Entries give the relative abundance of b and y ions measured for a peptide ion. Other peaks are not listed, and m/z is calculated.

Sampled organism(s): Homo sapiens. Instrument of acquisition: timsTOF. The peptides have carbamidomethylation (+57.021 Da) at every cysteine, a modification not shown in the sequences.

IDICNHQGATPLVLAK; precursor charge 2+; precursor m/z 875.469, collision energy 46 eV
342.202; I=100 b(3) / 543.386; I=68 y(5) / 640.439; I=64 y(6) /
741.487; I=45 y(7) / 753.335; I=48 b(6) / 869.545; I=42 y(9) /
881.393; I=7 b(7) / 997.604; I=52 y(10) / 1009.452; I=32 b(9) /
1134.663; I=48 y(11) / 1419.705; I=40 b(13)

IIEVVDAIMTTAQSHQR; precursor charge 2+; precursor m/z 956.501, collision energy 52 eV
227.175; I=10 b(2) / 356.218; I=100 b(3) / 440.236; I=24 y(3) /
455.286; I=66 b(4) / 527.268; I=23 y(4) / 554.355; I=20 b(5) /
655.327; I=46 y(5) / 669.382; I=63 b(6) / 726.364; I=27 y(6) /
740.419; I=94 b(7) / 827.412; I=50 y(7) / 853.503; I=3 b(8) /
928.460; I=41 y(8) / 1059.500; I=43 y(9) / 1085.591; I=17 b(10) /
1172.584; I=24 y(10) / 1243.621; I=40 y(11) / 1358.648; I=17 y(12) /
1457.717; I=17 y(13)

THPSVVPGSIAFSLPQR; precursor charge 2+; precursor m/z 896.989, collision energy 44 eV
239.114; I=62 b(2) / 303.178; I=85 y(2) / 336.167; I=57 b(3) /
513.314; I=71 y(4) / 522.267; I=75 b(5) / 600.346; I=39 y(5) /
621.336; I=44 b(6) / 747.415; I=100 y(6) / 818.452; I=43 y(7) /
862.442; I=33 b(9) / 1075.589; I=23 y(10) / 1172.642; I=49 y(11) /
1271.711; I=41 y(12) / 1370.779; I=46 y(13)

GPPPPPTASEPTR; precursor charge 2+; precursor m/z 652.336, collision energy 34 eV
252.134; I=57 b(3) / 446.240; I=40 b(5) / 589.294; I=49 y(5) /
660.331; I=39 y(6) / 761.379; I=45 y(7) / 858.432; I=61 y(8) /
955.484; I=100 y(9) / 1052.537; I=96 y(10) / 1149.590; I=55 y(11)

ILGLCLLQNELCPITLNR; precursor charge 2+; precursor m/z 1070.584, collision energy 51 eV
284.197; I=20 b(3) / 289.162; I=9 y(2) / 397.281; I=91 b(4) /
402.246; I=80 y(3) / 503.294; I=66 y(4) / 557.312; I=23 b(5) /
670.396; I=24 b(6) / 713.430; I=85 y(6) / 783.480; I=98 b(7) /
873.461; I=85 y(7) / 911.538; I=58 b(8) / 986.545; I=100 y(8) /
1115.588; I=39 y(9) / 1154.624; I=100 b(10) / 1229.631; I=80 y(10) /
1357.689; I=20 y(11) / 1427.739; I=62 b(12)

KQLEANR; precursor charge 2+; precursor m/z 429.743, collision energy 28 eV
257.161; I=100 b(2) / 360.199; I=75 y(3) / 489.242; I=48 y(4) /
602.326; I=48 y(5) / 684.367; I=38 b(6) / 730.384; I=71 y(6)

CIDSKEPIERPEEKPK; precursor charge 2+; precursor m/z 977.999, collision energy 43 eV
372.261; I=40 y(3) / 389.149; I=100 b(3) / 476.181; I=52 b(4) /
501.303; I=76 y(4) / 604.276; I=46 b(5) / 733.319; I=75 b(6) /
1125.626; I=100 y(9) / 1351.722; I=61 y(11)

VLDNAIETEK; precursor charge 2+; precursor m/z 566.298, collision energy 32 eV
213.160; I=22 b(2) / 276.155; I=12 y(2) / 328.187; I=17 b(3) /
377.203; I=29 y(3) / 506.246; I=60 y(4) / 513.267; I=30 b(5) /
619.330; I=55 y(5) / 626.351; I=8 b(6) / 690.367; I=41 y(6) /
755.393; I=11 b(7) / 804.410; I=32 y(7) / 919.437; I=100 y(8) /
1032.521; I=22 y(9)